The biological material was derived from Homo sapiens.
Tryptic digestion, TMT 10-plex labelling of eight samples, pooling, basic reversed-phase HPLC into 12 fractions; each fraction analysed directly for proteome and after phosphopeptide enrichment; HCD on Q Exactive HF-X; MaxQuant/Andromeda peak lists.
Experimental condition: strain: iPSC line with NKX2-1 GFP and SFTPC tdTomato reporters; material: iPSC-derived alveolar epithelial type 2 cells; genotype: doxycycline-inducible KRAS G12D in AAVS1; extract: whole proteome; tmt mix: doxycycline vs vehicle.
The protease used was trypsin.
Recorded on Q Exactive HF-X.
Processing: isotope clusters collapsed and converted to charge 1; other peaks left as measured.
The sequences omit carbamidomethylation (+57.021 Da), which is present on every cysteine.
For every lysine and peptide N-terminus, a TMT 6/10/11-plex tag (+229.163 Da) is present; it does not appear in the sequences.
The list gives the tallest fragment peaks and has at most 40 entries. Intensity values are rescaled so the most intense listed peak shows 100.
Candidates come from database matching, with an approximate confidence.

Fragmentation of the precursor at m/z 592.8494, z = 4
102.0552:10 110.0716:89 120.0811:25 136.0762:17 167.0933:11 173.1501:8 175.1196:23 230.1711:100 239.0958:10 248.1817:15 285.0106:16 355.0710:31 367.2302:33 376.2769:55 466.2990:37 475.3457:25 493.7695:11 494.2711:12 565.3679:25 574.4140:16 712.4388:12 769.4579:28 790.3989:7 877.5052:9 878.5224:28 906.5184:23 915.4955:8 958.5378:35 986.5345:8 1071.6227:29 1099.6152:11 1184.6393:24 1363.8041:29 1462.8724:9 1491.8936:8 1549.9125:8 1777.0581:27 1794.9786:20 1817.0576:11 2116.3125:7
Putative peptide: HVVFGHVKEGMDVVK (prob. 0.99)
PTMs: only the fixed ones; Elemental formula: C100[13C]12H181N24[15N]3O26S; Theoretical neutral mass: 2367.3705 Da; Mass error: -0.9 ppm; Intensity explained: 64%; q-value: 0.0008; Source protein: Peptidyl-prolyl cis-trans isomerase F, mitochondrial (PPIF, P30405); Residues: 168-182; Stretches of unproven order: K8-E9, G10-D12
Fragment annotation: intact tag (230.17); imm. H (110.07); y1 (376.28); b2 (466.30); b1 (367.23); y8 (1363.80); b5 (769.46); a6 (878.52); y2 (475.35); imm. F (120.08); b3 (565.37); b6 (906.52); b12 (1794.98); y3 (574.41); b4 (712.44); imm. E (102.06); y9 (1462.87); y6 (877.51); b9 (1491.89)